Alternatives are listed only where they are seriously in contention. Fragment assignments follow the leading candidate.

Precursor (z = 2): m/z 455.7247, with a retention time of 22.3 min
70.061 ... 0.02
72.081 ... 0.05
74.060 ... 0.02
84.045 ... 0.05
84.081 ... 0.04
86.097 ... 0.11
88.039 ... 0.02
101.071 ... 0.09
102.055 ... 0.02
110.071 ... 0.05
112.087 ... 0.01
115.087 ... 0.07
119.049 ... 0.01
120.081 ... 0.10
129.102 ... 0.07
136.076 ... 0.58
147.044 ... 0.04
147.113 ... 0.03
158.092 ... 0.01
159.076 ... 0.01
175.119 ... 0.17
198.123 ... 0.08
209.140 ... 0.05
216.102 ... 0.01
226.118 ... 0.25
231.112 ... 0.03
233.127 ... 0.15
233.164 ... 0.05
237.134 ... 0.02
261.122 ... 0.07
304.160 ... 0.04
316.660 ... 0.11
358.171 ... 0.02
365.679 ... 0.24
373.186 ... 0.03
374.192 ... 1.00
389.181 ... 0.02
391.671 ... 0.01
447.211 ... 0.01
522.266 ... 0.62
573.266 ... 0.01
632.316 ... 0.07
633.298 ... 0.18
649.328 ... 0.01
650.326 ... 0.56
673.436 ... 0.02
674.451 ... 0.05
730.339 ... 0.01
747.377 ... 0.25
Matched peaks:
  175.12 y1
  304.16 y2
  522.27 y4
  650.33 y5
  747.38 y6
  374.19 y6++
  261.12 b2
  389.18 b3
  158.09 y1-NH3
  358.17 y3-NH3
  632.32 y5-H2O
  633.30 y5-NH3
  316.66 y5-H2O++
  365.68 y6-NH3++
  233.13 a2
  447.21 precursor-NH3++
  198.12 internal PQ-CO
  226.12 internal PQ
  373.19 internal PQF
  573.27 internal PQFAE
  84.05 imm(E-H2O)
  101.07 imm(Q)
  102.06 imm(E)
  112.09 imm(R-NH3)
  120.08 imm(F)
  136.08 imm(Y)
Ranked matches: {"YPQFAER": "confident"}
Modified residues: none; Elemental formula: C42H59N11O12; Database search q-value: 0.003; Protein's organism: Sordaria macrospora; Neutral mass: 909.435 Da

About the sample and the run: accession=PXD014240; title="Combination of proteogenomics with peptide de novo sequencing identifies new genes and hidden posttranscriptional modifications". The sample comes from Sordaria macrospora. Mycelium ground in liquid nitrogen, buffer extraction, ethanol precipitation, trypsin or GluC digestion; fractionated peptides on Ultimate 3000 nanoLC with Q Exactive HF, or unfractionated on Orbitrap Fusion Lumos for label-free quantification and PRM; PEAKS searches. Experimental condition: strain: R19027 (wild type); genotype: wild type; genome: PRJNA391581; material: mycelium; time: 7 days; medium: BMM liquid medium; method: trypsin digestion, pH 8. The protease used was trypsin.